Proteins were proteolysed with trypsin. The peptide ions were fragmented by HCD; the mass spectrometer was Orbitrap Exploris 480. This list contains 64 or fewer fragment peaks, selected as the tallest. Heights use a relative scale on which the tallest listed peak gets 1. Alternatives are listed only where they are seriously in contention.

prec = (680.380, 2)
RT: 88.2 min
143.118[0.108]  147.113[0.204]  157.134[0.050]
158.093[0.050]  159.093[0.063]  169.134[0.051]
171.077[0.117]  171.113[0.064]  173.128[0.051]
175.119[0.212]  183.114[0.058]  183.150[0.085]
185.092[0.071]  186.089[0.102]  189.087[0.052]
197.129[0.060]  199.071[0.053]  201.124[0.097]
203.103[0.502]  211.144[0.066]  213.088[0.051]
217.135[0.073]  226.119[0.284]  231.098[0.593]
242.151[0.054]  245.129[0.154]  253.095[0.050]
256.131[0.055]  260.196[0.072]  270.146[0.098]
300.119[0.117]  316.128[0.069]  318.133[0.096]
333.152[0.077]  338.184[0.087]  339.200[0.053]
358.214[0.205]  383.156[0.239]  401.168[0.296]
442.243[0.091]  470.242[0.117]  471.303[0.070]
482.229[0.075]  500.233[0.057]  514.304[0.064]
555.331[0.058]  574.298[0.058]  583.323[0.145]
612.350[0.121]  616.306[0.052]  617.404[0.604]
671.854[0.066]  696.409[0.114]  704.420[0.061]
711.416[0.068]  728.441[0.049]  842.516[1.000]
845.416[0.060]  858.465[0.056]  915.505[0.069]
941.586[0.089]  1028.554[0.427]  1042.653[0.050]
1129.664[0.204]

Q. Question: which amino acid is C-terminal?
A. K, that is, lysine.

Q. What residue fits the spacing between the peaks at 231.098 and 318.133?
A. The gap is 87.035, which matches serine (S), residue mass 87.032.

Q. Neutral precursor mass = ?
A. 1358.745 Da [(m/z − 1.00728) × 2].

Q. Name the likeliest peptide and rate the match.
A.
1. TESTVPQPFLLK, very high

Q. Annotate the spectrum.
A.
147.113 → y1
169.134 → VP-CO internal
171.077 → ST-H2O internal
173.128 → TV-CO internal
183.114 → TV-H2O internal
189.087 → ST internal
197.129 → VP internal
201.124 → TV internal
203.103 → a2
213.088 → b2-H2O
217.135 → PF-CO internal
226.119 → PQ internal
231.098 → b2
245.129 → PF internal
260.196 → y2
300.119 → b3-H2O
318.133 → b3
358.214 → PFL internal
401.168 → b4-H2O
470.242 → PQPF internal
500.233 → b5-H2O
583.323 → PQPFL internal
617.404 → y5
696.409 → PQPFLL internal
728.441 → y6-NH3
842.516 → y7
941.586 → y8
1129.664 → y10

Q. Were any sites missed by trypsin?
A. None were missed.

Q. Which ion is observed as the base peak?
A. Peak m/z 842.516 -> y7: the last 7 residues (PQPFLLK), charge 1+.

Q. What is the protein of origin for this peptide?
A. Serpin domain-containing protein (692397, A0A8R2GAM1), residues 303 to 314 (not unique: other genes encoding it, 1).

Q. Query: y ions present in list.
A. y1, y2, y5, y7, y8 and y10.